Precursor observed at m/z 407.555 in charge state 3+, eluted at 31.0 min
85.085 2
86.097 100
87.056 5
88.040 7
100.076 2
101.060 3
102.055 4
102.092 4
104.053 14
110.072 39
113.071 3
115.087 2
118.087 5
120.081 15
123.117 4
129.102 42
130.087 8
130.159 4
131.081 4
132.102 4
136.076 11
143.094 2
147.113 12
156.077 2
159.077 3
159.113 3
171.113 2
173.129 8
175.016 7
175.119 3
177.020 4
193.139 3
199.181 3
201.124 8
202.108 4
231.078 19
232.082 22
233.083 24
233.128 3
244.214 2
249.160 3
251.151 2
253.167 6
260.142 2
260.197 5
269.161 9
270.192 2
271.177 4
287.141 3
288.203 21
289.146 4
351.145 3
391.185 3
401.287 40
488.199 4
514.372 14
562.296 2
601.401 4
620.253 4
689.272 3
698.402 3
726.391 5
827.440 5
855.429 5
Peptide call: KMMNDSILRL (0.99)
Modifications: none | Monoisotopic mass: 1219.6417 Da | Bond coverage: 7 of 9 | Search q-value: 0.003 | Organism: Homo sapiens | Order taken from the database: K1-M2, N4-D5
Ion assignments: y1 132.102 | y2 288.203 | y3 401.287 | y4 514.372 | y5 601.401 | b2 260.142 | b3 391.185 | b5 620.253 | y2-H2O 270.192 | y2-NH3 271.177 | b4-NH3 488.199 | b6-H2O 689.272 | immonium L/I 86.097 | immonium N 87.056 | immonium D 88.040 | immonium M 104.053

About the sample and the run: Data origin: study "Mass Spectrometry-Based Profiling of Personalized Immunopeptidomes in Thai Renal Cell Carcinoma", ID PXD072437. The sample was sourced from Homo sapiens. Experimental condition: material: kidney tumour tissue; clinical group: renal cell carcinoma; extract: HLA class I immunopeptides (W6/32 immunoprecipitation); fraction: 5. The peptides went into the measurement without being digested by a protease. MS instrument: Q Exactive HF.